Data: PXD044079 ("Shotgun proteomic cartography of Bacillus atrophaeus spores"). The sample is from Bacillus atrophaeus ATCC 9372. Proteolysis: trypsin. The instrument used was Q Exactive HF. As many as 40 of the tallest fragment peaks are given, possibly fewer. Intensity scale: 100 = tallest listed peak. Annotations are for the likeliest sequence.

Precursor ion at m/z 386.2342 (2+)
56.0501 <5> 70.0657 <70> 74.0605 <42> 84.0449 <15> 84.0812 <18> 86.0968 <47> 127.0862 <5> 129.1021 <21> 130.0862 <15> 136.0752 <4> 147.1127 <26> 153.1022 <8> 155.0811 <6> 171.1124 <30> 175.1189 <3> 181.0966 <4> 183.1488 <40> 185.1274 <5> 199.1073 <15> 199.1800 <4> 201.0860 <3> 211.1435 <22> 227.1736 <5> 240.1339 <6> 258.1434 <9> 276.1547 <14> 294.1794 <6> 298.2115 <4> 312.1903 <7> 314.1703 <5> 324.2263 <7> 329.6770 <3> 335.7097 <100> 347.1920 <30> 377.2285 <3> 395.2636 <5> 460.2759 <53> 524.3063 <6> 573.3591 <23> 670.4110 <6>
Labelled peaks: 147.1127 [y(1)], 276.1547 [y(2)], 347.1920 [y(3)], 460.2759 [y(4)], 573.3591 [y(5)], 670.4110 [y(6)], 335.7097 [y(6)++], 199.1073 [b(2)], 312.1903 [b(3)], 129.1021 [y(1)-H2O], 130.0862 [y(1)-NH3], 258.1434 [y(2)-H2O], 181.0966 [b(2)-H2O], 294.1794 [b(3)-H2O], 74.0605 [a(1)], 171.1124 [a(2)], 377.2285 [prec-H2O++], 183.1488 [int PI-CO], 185.1274 [int LA], 199.1800 [int IL-CO], 201.0860 [int AE], 211.1435 [int PI], 227.1736 [int IL], 298.2115 [int ILA], 314.1703 [int LAE], 324.2263 [int PIL], 395.2636 [int PILA], 524.3063 [int PILAE], 70.0657 [P immonium], 84.0449 [E-H2O immonium], 84.0812 [K-NH3 immonium], 86.0968 [L/I immonium]
Sequences that fit:
#1 TPILAEK (99%)
PTMs: none
Theoretical neutral mass: 770.4538 Da
Intensity explained: 94%
Bonds covered: 6 of 6
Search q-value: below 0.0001
Protein match: Malonate-semialdehyde dehydrogenase (iolA, A0ABN3Z6U2)
Organism: Bacillus atrophaeus
Neutral mass: 770.454 Da
Order not shown by the fragments: none